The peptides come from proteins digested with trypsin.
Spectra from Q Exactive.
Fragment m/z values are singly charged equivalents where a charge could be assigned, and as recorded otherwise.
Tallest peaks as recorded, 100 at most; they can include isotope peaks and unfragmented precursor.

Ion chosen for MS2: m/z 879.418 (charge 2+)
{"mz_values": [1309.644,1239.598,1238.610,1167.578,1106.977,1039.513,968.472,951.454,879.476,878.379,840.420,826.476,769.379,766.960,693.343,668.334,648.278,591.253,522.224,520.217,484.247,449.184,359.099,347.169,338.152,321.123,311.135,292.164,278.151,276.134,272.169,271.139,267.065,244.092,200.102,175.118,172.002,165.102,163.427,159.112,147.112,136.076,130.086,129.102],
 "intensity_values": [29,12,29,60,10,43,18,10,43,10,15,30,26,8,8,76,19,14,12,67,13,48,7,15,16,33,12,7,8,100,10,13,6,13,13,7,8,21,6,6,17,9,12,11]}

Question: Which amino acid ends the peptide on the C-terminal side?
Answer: K, lysine.

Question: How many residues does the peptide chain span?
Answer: 17 residues long.

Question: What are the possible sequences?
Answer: {"[+42.0106]-MFQAAGAAQATPSHEAK": "almost certain, 99%"}

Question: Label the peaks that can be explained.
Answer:
m/z 129.102: y1-H2O
m/z 130.086: y1-NH3
m/z 147.112: y1
m/z 200.102: int(QA)
m/z 271.139: int(QAA)
m/z 276.134: int(FQ)
m/z 321.123: b2
m/z 347.169: int(FQA)
m/z 449.184: b3
m/z 484.247: y4
m/z 520.217: b4
m/z 522.224: int(PSHEA)
m/z 591.253: b5
m/z 648.278: b6
m/z 668.334: y6
m/z 769.379: y7
m/z 840.420: y8
m/z 951.454: y9-NH3
m/z 968.472: y9
m/z 1039.513: y10
m/z 1167.578: y12
m/z 1238.610: y13
m/z 1309.644: y14

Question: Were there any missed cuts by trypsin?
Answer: None.